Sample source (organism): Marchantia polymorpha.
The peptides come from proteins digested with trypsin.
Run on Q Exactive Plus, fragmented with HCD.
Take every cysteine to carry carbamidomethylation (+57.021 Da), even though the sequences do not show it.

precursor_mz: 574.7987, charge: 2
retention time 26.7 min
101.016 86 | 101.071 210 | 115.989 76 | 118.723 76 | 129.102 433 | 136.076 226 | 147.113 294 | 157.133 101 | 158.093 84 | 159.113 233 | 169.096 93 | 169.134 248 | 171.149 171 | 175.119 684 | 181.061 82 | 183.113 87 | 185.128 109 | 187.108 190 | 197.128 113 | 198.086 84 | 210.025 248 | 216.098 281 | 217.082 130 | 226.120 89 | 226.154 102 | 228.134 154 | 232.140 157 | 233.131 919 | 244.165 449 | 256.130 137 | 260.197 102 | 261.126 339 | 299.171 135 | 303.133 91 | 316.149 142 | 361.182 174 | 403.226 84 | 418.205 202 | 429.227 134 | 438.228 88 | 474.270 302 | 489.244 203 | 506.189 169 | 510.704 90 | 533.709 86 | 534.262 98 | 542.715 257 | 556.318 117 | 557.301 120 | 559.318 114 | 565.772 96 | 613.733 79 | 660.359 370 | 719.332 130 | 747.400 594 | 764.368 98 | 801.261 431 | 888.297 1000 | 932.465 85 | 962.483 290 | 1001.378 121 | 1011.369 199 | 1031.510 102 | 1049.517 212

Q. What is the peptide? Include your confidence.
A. VSSQSSVIEGR
Confidence in the match: 0.99
Other contenders: none close

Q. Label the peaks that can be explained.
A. 175.119 (y1); 232.140 (y2); 361.182 (y3); 474.270 (y4); 660.359 (y6); 747.400 (y7); 438.228 (y8^2); 962.483 (y9); 1049.517 (y10); 187.108 (b2); 158.093 (y1-NH3); 556.318 (y5-NH3); 429.227 (y8-H2O^2); 1031.510 (y10-H2O); 169.096 (b2-H2O); 256.130 (b3-H2O); 159.113 (a2); 101.071 (Imm-Q)

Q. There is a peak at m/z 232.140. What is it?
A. Assignment for m/z 232.140: y2, i.e. the last 2 residues (GR), charge 1+.

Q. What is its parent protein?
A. NAD(P)H-hydrate epimerase (Mp_1g29150, A0AAF6AVG2), residues 515 to 525 (shared; other genes: 1).

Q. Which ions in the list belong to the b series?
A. b2.

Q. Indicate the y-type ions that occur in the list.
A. y1, y2, y3, y4, y6, y7, y8, y9 and y10.